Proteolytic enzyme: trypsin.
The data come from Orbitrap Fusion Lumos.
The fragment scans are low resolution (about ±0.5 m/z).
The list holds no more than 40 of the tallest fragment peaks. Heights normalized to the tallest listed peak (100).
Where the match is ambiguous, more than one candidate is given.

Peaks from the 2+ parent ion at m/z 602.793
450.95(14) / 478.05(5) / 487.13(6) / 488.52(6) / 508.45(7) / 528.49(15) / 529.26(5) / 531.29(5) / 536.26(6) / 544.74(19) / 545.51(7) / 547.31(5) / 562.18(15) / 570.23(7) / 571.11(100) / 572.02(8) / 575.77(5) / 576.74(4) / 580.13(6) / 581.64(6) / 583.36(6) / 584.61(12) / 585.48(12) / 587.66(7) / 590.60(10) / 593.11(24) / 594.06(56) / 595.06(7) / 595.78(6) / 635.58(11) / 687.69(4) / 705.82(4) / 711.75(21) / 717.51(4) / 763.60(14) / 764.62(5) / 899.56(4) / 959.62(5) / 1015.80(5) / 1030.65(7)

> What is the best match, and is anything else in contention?
1) [+42.0106]-M[+15.9949]DHQFSLIR	99%

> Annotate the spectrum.
| m/z | ion |
|---|---|
| 450.95 | y7++ |
| 488.52 | y4 |
| 508.45 | y8++ |
| 570.23 | b4 |
| 594.06 | precursor-H2O++ |
| 635.58 | y5 |
| 717.51 | b5 |
| 763.60 | y6 |
| 764.62 | y6 M+1 |
| 899.56 | b7-H2O |
| 1015.80 | y8 |
| 1030.65 | b8 |

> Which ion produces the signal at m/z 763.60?
The m/z 763.60 peak is y6, meaning the last 6 residues (QFSLIR), charge 1+.

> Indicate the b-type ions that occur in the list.
b4, b5 and b8.